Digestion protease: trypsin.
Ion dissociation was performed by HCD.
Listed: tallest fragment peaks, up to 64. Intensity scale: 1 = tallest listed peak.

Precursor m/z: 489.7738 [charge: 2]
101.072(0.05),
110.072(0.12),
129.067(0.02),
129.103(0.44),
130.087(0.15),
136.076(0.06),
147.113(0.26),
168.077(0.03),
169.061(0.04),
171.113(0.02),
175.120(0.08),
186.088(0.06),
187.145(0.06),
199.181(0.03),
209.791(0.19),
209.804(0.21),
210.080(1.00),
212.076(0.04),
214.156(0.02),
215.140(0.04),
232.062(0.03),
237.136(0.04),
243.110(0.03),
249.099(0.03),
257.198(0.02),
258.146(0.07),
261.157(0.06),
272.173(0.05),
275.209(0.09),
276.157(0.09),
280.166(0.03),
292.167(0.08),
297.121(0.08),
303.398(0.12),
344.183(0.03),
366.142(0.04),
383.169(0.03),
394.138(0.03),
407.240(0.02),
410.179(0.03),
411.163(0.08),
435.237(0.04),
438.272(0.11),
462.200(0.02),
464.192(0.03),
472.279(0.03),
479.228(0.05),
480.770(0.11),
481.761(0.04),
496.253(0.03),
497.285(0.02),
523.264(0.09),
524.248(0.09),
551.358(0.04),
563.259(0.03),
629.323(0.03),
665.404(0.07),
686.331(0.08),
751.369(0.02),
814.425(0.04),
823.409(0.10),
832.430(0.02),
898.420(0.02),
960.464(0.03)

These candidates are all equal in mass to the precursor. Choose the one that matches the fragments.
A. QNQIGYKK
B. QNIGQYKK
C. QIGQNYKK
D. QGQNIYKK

QGQNIYKK, option D. Matched fragment ions of the b and y series: 5 for A, 5 for B, 4 for C and 7 for D.

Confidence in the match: 99%
Peak identities:
| m/z | ion |
|---|---|
| 101.072 | a_1 |
| 129.103 | y_1-H2O |
| 130.087 | y_1-NH3 |
| 136.076 | imm. Y |
| 147.113 | y_1 |
| 168.077 | b_2-H2O |
| 169.061 | b_2-NH3 |
| 186.088 | b_2 |
| 257.198 | y_2-H2O |
| 275.209 | y_2 |
| 297.121 | b_3-NH3 |
| 410.179 | b_4-H2O |
| 411.163 | b_4-NH3 |
| 438.272 | y_3 |
| 480.770 | prec-H2O++ |
| 523.264 | b_5-H2O |
| 524.248 | b_5-NH3 |
| 551.358 | y_4 |
| 665.404 | y_5 |
| 686.331 | b_6-H2O |
| 814.425 | b_7-H2O |
| 832.430 | b_7 |